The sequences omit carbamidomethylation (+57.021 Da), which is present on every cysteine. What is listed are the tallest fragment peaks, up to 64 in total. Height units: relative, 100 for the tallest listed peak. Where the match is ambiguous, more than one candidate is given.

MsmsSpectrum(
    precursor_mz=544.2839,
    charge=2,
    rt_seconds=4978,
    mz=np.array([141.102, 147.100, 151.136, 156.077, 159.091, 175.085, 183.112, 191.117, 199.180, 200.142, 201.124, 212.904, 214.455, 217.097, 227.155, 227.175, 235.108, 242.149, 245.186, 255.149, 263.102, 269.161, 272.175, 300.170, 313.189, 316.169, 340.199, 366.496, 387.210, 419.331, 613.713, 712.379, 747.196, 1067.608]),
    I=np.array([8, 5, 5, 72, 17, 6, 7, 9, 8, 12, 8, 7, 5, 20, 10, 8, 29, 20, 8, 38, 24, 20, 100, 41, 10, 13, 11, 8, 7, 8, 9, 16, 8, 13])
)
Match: FDLGALMALH
Assignment confidence: 0.99
Molecular formula: C50H78N12O13S
Monoisotopic mass: 1086.5532 Da
Error: +0.0 ppm
Matched intensity: 35%
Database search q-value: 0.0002
Species: Madurella mycetomatis
Observed mass: 1086.553 Da
Cleavage: one end was not made by the enzyme
Residues the ladder does not order: F1-D2, G4-M7
Matched peaks: 156.077 is y1; 235.108 is a2; 242.149 is LGA internal; 263.102 is b2; 269.161 is y2; 316.169 is ALM internal; 340.199 is y3; 712.379 is y7

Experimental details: Sample origin: Madurella mycetomatis. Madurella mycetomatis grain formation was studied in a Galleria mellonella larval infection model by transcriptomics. Conditions of this sample: strain: MM55; material: mycelia; treatment: iron limitation; time: 7 days; medium: iron-deplete yeast nitrogen base with glucose and glutamine, pH 6.5; extract: SDS lysate, FASP tryptic digest. The proteins underwent trypsin digestion. Run on Q Exactive, fragmented with HCD.